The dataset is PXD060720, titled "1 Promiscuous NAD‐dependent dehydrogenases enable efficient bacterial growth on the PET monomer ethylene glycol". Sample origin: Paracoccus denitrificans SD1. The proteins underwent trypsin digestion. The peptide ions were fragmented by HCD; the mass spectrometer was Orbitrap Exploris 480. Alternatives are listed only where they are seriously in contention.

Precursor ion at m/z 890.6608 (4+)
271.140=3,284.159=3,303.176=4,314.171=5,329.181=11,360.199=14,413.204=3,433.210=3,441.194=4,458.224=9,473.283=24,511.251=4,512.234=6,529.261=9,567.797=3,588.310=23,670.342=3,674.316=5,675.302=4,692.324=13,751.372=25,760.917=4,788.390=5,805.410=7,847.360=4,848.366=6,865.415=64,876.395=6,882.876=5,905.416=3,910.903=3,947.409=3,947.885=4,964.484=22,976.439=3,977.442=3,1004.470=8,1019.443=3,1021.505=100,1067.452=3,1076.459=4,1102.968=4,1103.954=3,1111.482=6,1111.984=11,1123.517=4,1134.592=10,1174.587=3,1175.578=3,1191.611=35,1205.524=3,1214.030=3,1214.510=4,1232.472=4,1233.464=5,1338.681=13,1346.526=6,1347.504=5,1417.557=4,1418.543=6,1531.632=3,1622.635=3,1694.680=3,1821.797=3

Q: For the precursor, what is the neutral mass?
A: 3558.614 Da. Working: subtract the proton mass 1.00728 from the m/z, then multiply by 4.

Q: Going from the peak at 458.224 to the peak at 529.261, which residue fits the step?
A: Gap: 71.037 | Match: alanine (A) | Residue mass: 71.037

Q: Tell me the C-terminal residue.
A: R = arginine.

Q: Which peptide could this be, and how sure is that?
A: TNLEAYIANNDRDSNETDNAFGIGVNYDLGGAR (firm)

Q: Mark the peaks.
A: 271.140 int GVN, 303.176 y3, 314.171 int LEA, 329.181 b3, 360.199 y4, 433.210 y8 2+, 441.194 b4-NH3, 458.224 b4, 473.283 y5, 511.251 y10 2+, 512.234 b5-NH3, 529.261 b5, 567.797 y11 2+, 588.310 y6, 674.316 b6-H2O, 675.302 b6-NH3, 692.324 b6, 751.372 y7, 805.410 b7, 865.415 y8, 910.903 b16 2+, 964.484 y9, 1004.470 y10-NH3, 1021.505 y10, 1067.452 b19-NH3 2+, 1102.968 b20-NH3 2+, 1111.482 b20 2+, 1111.984 b20 2+ M+1, 1134.592 y11, 1174.587 y12-NH3, 1191.611 y12, 1338.681 y13